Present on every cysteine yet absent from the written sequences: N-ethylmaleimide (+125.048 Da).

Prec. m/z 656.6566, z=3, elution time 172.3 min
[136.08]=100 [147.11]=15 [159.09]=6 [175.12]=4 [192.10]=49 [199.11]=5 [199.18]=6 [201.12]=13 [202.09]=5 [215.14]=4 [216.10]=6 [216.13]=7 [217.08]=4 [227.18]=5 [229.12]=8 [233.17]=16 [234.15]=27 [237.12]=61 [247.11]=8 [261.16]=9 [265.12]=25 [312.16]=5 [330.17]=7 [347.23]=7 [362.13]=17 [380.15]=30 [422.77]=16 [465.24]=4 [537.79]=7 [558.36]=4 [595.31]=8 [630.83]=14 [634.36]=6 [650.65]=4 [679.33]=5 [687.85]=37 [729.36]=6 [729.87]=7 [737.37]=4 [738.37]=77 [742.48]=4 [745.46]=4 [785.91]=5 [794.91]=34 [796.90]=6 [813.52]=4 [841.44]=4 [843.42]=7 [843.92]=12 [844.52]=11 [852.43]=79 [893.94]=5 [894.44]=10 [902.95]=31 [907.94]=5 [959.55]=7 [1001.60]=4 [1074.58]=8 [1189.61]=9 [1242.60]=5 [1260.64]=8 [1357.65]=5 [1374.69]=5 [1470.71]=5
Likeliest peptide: YTDLTNADDDVRELLSK
Confidence: very high
Modifications: none
Molecular formula: C83H134N22O33
Calculated mass: 1966.9484 Da
Precursor error: -0.2 ppm
Share of listed intensity explained: 84%
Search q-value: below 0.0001
Marked peaks: 136.08: imm. Y; 147.11: y1; 199.18: int. LL-CO; 201.12: int. LS; 215.14: int. LT; 216.10: int. TN; 216.13: y2-H2O; 217.08: int. TD; 227.18: int. LL; 229.12: int. DL; 234.15: y2; 237.12: a2; 247.11: b2-H2O; 265.12: b2; 312.16: int. TDL-H2O; 330.17: int. TDL; 347.23: y3; 362.13: b3-H2O; 380.15: b3; 422.77: y7++; 537.79: y9++; 595.31: y10++; 630.83: y11++; 650.65: parent-H2O+++; 679.33: y12-NH3++; 687.85: y12++; 729.36: y13-H2O++; 729.87: y13-H2O++ iso1; 738.37: y13++; 745.46: y6; 785.91: y14-H2O++; 794.91: y14++; 843.42: y15-H2O++; 843.92: y15-NH3++; 844.52: y7; 852.43: y15++; 893.94: y16-H2O++; 894.44: y16-NH3++; 902.95: y16++; 959.55: y8; 1074.58: y9; 1189.61: y10; 1260.64: y11; 1357.65: y12-NH3; 1374.69: y12
Probable second peptide in the scan: NNNKLWAQTSAAILQVAK/3 at m/z 657.37, with 558.36: y5; 742.48: y7; 813.52: y8; 841.44: b7; 1001.60: y10

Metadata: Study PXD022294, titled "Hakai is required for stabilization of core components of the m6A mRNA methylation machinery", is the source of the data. In terms of species, the sample is from Drosophila melanogaster. Conditions of this sample: strain: S2R+; material: cells; genotype: control knockdown (lacZ dsRNA). The protein sample was treated with trypsin for digestion. Recorded with HCD fragmentation (instrument: Q Exactive Plus).